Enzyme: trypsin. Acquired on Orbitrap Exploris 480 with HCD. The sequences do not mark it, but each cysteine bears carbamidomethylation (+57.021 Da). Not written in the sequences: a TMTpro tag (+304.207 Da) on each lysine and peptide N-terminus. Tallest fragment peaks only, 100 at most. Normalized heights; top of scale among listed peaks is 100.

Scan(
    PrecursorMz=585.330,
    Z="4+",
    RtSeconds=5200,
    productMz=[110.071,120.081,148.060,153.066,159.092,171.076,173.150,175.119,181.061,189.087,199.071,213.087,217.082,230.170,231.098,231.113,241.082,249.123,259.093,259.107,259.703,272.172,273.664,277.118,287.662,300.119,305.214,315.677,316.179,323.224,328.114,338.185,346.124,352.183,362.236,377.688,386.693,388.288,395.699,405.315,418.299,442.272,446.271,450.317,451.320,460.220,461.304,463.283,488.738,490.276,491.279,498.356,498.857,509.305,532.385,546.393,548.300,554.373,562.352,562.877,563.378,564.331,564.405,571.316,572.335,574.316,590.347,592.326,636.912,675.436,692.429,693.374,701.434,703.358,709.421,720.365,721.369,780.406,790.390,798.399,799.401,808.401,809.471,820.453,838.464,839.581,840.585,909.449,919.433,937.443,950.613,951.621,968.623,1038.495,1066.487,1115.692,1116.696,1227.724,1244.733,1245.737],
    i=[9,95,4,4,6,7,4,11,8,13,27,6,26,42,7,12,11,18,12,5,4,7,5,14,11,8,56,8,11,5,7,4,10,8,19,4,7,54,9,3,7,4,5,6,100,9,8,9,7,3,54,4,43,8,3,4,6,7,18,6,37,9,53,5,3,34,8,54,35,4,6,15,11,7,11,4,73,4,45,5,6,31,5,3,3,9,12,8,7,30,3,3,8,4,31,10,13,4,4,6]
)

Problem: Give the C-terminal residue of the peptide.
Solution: Lysine (K).

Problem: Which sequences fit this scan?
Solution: GETESEEFEKLK [firm]

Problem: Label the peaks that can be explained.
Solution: {"451.32": "y1+", "564.41": "y2+", "498.86": "y3++", "563.38": "y4++", "636.91": "y5++", "701.43": "y6++", "809.47": "y8++", "362.24": "b1+", "491.28": "b2+", "592.33": "b3+", "721.37": "b4+", "808.40": "b5+", "937.44": "b6+", "1066.49": "b7+", "546.39": "y2-H2O+", "554.37": "y4-H2O++", "692.43": "y6-H2O++", "574.32": "b3-H2O+", "703.36": "b4-H2O+", "790.39": "b5-H2O+", "919.43": "b6-H2O+", "463.28": "a2+", "564.33": "a3+", "693.37": "a4+", "780.41": "a5+", "909.45": "a6+", "1038.50": "a7+", "189.09": "int ES-CO", "199.07": "int ES-H2O", "213.09": "int ET-H2O", "217.08": "int ES", "231.10": "int ET", "241.08": "int EE-H2O", "249.12": "int EF-CO", "259.09": "int EE", "259.11": "int EF-H2O", "277.12": "int EF", "328.11": "int ESE-H2O", "346.12": "int ESE", "562.35": "int EK", "675.44": "int EKL", "709.42": "int FEK", "838.46": "int EFEK", "120.08": "immonium F", "305.21": "tag ion"}

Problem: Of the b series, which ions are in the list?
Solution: b1, b2, b3, b4, b5, b6 and b7.